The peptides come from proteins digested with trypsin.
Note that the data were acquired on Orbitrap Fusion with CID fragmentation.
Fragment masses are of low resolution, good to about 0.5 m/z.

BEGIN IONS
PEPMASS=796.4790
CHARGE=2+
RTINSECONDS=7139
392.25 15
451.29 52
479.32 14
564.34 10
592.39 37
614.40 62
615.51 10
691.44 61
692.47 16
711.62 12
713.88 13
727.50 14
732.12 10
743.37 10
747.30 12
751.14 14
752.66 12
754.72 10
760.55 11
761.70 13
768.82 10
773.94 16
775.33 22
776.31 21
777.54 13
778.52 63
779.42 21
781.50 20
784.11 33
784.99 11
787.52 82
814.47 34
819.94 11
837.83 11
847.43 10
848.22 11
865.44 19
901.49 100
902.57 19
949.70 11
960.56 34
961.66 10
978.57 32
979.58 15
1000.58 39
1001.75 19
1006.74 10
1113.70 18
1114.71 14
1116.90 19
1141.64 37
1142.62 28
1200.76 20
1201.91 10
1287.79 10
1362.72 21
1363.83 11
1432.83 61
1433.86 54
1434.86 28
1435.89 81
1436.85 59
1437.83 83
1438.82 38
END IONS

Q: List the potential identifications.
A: [+304.2071]-SSLVSSLYK[+304.2071]
Probability: 99%
Next best: -

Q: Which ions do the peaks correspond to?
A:
392.25 b1
451.29 y1 or a2
479.32 b2
564.34 a3
592.39 b3
614.40 y2
615.51 y2 isotope
691.44 b4
692.47 b4 isotope
727.50 y3
760.55 b5-H2O
778.52 b5
779.42 b5 isotope
787.52 precursor-H2O(2+)
814.47 y4
847.43 b6-H2O
865.44 b6
901.49 y5
902.57 y5 isotope
960.56 b7-H2O
961.66 b7-H2O isotope
978.57 b7
979.58 b7 isotope
1000.58 y6
1001.75 y6 isotope
1113.70 y7
1114.71 y7 isotope
1141.64 b8
1142.62 b8 isotope
1200.76 y8
1201.91 y8 isotope

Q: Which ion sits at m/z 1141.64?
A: The ion observed at m/z 1141.64 is b8. It represents the first 8 residues (SSLVSSLY), charge 1+.

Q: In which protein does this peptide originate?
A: Hyccin (HYCC1, Q9BYI3), residues 35 to 43.